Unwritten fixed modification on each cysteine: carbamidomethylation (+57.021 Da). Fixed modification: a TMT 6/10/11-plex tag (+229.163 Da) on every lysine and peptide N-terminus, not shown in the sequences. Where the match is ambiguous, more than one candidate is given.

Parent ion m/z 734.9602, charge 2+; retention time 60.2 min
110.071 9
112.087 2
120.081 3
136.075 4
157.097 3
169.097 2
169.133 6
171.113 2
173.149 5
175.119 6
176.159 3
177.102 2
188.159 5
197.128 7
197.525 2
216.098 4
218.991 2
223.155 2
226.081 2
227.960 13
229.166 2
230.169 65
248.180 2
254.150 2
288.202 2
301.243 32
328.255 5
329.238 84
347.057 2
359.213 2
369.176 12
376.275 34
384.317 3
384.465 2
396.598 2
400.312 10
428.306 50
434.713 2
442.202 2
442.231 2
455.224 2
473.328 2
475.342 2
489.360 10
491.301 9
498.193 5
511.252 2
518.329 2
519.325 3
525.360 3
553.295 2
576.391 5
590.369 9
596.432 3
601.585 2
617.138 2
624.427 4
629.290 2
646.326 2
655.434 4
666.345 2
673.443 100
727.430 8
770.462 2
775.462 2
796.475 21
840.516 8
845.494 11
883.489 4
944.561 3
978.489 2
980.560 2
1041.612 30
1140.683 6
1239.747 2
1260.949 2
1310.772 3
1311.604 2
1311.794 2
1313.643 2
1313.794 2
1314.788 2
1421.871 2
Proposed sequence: VVPVGDPSLK
Est. probability: 0.99
Elemental formula: C62[13C]8H119N13[15N]2O18 | Mass error: -0.6 ppm | Intensity explained: 73% | Protein: Titin (sls, Q9I7U4) | Residues: 2512-2521
Ion assignments: VG internal = 157.097, VP-CO internal = 169.133, VP internal = 197.128, intact tag = 230.169, PVG internal = 254.150, a1 = 301.243, b1 = 329.238, PVGD internal = 369.176, y1 = 376.275, a2 = 400.312, b2 = 428.306, y2 = 489.360, b3 = 525.360, y3 = 576.391, a4 = 596.432, b4 = 624.427, y4-H2O = 655.434, y4 = 673.443, y5-H2O = 770.462, b6 = 796.475, y6 = 845.494, y7 = 944.561, b8 = 980.560, y8 = 1041.612, y9 = 1140.683

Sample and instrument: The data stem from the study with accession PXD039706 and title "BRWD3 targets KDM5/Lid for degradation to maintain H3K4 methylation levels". The specimen is from Drosophila melanogaster. Conditions of this sample: material: embryos; time: 18-24 h after egg laying; extract: anti-HA immunoprecipitation; mixed conditions: BRWD3-HA IP and Oregon-R control IP, 3 replicates each. Digestion of the proteins employed trypsin. The mass spectrometer used was Orbitrap Fusion, with HCD as the fragmentation method.